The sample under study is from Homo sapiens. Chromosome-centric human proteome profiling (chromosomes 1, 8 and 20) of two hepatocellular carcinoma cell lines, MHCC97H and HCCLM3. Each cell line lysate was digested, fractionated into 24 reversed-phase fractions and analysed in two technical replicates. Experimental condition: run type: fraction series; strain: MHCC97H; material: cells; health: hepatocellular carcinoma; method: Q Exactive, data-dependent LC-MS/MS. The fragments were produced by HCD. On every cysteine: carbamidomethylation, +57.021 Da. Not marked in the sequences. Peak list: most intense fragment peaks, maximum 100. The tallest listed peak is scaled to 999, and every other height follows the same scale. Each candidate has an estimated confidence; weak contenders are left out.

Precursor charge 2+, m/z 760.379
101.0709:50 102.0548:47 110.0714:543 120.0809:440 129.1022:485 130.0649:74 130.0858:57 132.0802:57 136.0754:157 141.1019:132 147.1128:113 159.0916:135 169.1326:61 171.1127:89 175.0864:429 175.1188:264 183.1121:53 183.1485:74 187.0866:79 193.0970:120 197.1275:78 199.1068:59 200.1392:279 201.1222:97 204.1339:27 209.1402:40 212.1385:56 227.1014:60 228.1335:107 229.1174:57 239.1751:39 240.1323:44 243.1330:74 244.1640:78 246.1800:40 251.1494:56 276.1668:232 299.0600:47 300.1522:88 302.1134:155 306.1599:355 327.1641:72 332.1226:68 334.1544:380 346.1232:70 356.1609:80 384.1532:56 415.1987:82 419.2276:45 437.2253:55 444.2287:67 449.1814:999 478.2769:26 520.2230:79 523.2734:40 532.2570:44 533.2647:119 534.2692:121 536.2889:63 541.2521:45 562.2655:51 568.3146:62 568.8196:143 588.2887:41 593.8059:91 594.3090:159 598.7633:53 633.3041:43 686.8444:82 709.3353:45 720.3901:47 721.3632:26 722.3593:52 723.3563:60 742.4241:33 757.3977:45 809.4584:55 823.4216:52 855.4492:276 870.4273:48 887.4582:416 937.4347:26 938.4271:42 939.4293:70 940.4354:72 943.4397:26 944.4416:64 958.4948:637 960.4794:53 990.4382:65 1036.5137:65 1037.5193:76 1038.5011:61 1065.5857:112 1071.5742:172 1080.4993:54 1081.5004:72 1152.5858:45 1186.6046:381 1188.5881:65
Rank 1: FWDIAKPEQETR [0.99]
PTMs: none; Molecular formula: C69H102N18O21; Theoretical neutral mass: 1518.7467 Da; Matched intensity: 50%; Bonds covered: 8 of 11; Protein: Myb-binding protein 1A (MYBBP1A, Q9BQG0); Position in protein: 39-50; Stretches of unproven order: K6-E8, Q9-E10
Annotation: 449.1814 -> b3; 958.4948 -> y8; 120.0809 -> imm. F; 887.4582 -> y7; 1186.6046 -> y10; 334.1544 -> b2; 306.1599 -> a2; 200.1392 -> internal AK; 175.1188 -> y1; 276.1668 -> y2; 1071.5742 -> y9; 302.1134 -> internal WD; 159.0916 -> imm. W; 534.2692 -> a4; 533.2647 -> y4; 201.1222 -> internal DI-CO; 593.8059 -> y10++; 300.1522 -> internal DIA; 415.1987 -> internal WDI; 686.8444 -> y11++; 444.2287 -> y7++; 536.2889 -> y9++; 227.1014 -> internal PE; 199.1068 -> internal PE-CO; 229.1174 -> internal DI; 562.2655 -> b4; 101.0709 -> imm. Q; 870.4273 -> y7-NH3; 102.0548 -> imm. E; 633.3041 -> b5